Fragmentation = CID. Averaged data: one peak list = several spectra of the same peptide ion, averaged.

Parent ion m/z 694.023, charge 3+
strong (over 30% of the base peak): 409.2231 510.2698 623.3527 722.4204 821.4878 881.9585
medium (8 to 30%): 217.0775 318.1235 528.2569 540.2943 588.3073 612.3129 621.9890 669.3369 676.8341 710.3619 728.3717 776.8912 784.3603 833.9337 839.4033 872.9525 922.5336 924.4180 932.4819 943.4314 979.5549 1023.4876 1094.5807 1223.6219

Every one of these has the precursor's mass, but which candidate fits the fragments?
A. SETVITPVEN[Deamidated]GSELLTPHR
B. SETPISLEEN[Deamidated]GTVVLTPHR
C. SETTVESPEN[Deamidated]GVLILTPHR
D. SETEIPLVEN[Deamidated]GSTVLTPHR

B.

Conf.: very high, 99%
Fragment ions: {"409.2231": "y3+", "510.2698": "y4+", "623.3527": "y5+", "722.4204": "y6+", "821.4878": "y7+", "922.5336": "y8+", "979.5549": "y9+", "1094.5807": "y10+", "1223.6219": "y11+", "612.3129": "y11++", "676.8341": "y12++", "776.8912": "y14++", "881.9585": "y16++", "588.3073": "y16+++", "932.4819": "y17++", "621.9890": "y17+++", "217.0775": "b2+", "318.1235": "b3+", "528.2569": "b5+", "728.3717": "b7+", "872.9525": "y16-H2O++", "710.3619": "b7-H2O+", "839.4033": "b8-H2O+", "540.2943": "int PISLE", "669.3369": "int PISLEE"}